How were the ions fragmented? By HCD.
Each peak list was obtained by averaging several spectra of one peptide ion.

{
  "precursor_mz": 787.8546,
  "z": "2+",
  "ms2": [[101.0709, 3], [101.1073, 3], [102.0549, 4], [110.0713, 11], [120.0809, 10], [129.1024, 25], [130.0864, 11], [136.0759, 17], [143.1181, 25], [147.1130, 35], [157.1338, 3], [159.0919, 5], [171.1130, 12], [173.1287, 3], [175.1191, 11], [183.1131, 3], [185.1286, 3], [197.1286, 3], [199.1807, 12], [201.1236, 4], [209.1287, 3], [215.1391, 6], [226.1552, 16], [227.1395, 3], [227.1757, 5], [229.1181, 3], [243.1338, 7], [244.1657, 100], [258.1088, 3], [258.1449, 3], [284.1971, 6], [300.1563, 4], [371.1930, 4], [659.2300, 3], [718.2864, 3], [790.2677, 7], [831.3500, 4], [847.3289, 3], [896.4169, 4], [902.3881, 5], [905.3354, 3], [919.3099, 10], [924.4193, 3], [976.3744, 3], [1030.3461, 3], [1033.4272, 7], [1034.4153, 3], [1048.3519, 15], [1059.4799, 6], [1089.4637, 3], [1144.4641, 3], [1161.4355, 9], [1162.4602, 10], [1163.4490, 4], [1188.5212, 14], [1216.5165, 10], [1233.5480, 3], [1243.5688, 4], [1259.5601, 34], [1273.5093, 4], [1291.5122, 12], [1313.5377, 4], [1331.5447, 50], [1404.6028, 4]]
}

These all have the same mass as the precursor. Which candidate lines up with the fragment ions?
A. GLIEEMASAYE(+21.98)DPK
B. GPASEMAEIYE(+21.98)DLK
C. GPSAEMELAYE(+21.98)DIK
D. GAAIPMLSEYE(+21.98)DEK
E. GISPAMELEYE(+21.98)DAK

Candidate A.

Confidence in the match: firm, 99%
Peak labels:
immonium K 101.1073
immonium E 102.0549
y1-H2O 129.1024
y1-NH3 130.0864
immonium Y 136.0759
a2 143.1181
y1 147.1130
b2 171.1130
int. LI-CO 199.1807
int. IE-CO 215.1391
y2-H2O 226.1552
y2-NH3 227.1395
int. LI 227.1757
int. IE 243.1338
y2 244.1657
b3 284.1971
y7 831.3500
y8 902.3881
y9 1033.4272
y9 M+1 1034.4153
y10-H2O 1144.4641
y10 1162.4602
y10 M+1 1163.4490
a11 1188.5212
b11 1216.5165
y11-H2O 1273.5093
y11 1291.5122
b12-H2O 1313.5377
b12 1331.5447
y12 1404.6028